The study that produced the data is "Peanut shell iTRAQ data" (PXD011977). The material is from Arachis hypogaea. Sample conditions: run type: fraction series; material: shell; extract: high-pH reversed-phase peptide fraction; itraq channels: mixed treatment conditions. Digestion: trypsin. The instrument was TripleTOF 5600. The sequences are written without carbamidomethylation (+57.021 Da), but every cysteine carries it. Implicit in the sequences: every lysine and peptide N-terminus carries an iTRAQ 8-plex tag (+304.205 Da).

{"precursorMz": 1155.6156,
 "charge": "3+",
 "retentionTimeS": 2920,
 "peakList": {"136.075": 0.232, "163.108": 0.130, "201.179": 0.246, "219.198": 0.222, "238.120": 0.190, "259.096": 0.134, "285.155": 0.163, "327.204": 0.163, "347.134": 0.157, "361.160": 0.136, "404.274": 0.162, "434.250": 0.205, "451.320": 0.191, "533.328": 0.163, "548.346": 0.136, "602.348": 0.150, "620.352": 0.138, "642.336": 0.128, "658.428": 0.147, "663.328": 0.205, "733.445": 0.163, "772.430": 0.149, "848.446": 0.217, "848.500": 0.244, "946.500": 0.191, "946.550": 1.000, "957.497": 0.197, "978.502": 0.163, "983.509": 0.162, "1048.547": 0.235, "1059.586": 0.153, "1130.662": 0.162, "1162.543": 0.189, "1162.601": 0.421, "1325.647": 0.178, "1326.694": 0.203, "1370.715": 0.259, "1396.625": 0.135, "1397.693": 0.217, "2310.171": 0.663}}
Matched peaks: imm Y (136.075), GGVA internal (285.155), b1 (404.274), y1 (451.320), b2 (533.328), b3-H2O (602.348), b3 (620.352), b4 (733.445), y6 (946.550), b7 (1048.547), y8 (1130.662), b8 (1162.601), b9 (1325.647)
Sequence: VESIDEANYAYNYSVVGGVALPPTAEK (confidence 90%)
Modified residues: only the fixed ones
Calculated mass: 3463.7972 Da
Precursor error: +8.0 ppm
Intensity explained: 39%
Bond coverage: 10 of 26
Precursor neutral mass: 3463.825 Da
Residues whose order the peaks leave open: D5-A7, A10-V19, A20-L21, P22-E26